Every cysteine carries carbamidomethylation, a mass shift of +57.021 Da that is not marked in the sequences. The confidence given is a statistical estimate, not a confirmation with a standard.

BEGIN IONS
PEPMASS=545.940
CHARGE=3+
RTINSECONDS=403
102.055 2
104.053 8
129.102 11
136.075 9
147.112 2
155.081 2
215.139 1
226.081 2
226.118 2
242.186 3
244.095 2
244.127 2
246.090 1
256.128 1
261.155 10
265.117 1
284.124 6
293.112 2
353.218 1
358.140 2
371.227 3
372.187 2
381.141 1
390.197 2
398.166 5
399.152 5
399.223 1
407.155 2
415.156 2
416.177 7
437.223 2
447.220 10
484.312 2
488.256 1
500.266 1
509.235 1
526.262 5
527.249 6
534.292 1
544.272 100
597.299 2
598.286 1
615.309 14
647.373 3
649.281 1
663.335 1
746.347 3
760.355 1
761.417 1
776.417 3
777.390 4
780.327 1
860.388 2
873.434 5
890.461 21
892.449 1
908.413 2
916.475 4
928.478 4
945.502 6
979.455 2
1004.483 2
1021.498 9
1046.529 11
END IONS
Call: LKEIYENMAPGENK 0.99
Elemental formula: C71H114N18O24S
Calculated mass: 1634.7974 Da
Explained intensity: 80%
Bonds covered: 12 of 13
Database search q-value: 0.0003
Fragment assignments: 147.112 -> y(1), 261.155 -> y(2), 390.197 -> y(3), 447.220 -> y(4), 544.272 -> y(5), 615.309 -> y(6), 746.347 -> y(7), 860.388 -> y(8), 242.186 -> b(2), 371.227 -> b(3), 484.312 -> b(4), 647.373 -> b(5), 776.417 -> b(6), 890.461 -> b(7), 1021.498 -> b(8), 129.102 -> y(1)-H2O, 244.127 -> y(2)-NH3, 372.187 -> y(3)-H2O, 526.262 -> y(5)-H2O, 527.249 -> y(5)-NH3, 597.299 -> y(6)-H2O, 598.286 -> y(6)-NH3, 353.218 -> b(3)-H2O, 873.434 -> b(7)-NH3, 437.223 -> b(7)-NH3 2+, 1004.483 -> b(8)-NH3, 155.081 -> PG internal, 226.118 -> APG internal, 246.090 -> NM internal, 265.117 -> YE-CO internal, 284.124 -> PGE internal, 293.112 -> YE internal, 398.166 -> PGEN internal, 407.155 -> YEN internal, 534.292 -> KEIY internal, 102.055 -> E immonium, 104.053 -> M immonium, 136.075 -> Y immonium

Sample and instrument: Digest: trypsin. Acquisition instrument: Orbitrap Fusion Lumos.